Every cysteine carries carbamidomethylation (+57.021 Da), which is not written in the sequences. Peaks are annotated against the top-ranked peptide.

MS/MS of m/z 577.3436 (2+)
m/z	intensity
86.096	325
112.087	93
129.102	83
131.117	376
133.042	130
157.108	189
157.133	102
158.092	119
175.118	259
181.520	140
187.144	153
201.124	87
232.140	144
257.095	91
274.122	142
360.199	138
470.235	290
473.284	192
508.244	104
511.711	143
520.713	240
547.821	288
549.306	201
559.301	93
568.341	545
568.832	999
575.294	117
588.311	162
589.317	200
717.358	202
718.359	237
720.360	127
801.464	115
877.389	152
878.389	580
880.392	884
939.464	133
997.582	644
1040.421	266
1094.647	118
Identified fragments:
| m/z | ion |
|---|---|
| 175.118 | y1 +R |
| 232.140 | y2 +G |
| 360.199 | y4 +AG |
| 575.294 | y7 +SAG |
| 801.464 | y9 +IL |
| 997.582 | y11 +PV |
| 157.108 | y1-H2O |
| 158.092 | y1-NH3 |
| 568.341 | prec-H2O^2 |
| 568.832 | prec-NH3^2 |
| 86.096 | Imm-L/I |
| 112.087 | Imm-R-NH3 |
Top hit: RPVILSAGAGGR
Match confidence: 99%
Elemental formula: C49H88N18O14
Theoretical neutral mass: 1152.6727 Da
Cleavages seen: 6 of 11
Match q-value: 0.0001
From protein: RNA recognition motif-containing protein (TGME49_270880, S8F1H5)
Protein positions: 640-651
Order not shown by the fragments: P2-V3, S6-G8, A9-G10
Probably co-isolated: LCCEDIQGR (2+), giving b2 274.122, y4 473.284, y5 588.311, y6 717.358, y7 877.389

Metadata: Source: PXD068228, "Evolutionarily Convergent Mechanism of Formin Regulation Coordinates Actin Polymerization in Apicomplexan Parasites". The sample was obtained from Toxoplasma gondii ME49. Sample details: strain: ME49; extract: in-gel tryptic digest. The proteins were cleaved with trypsin. Instrument: Orbitrap Eclipse.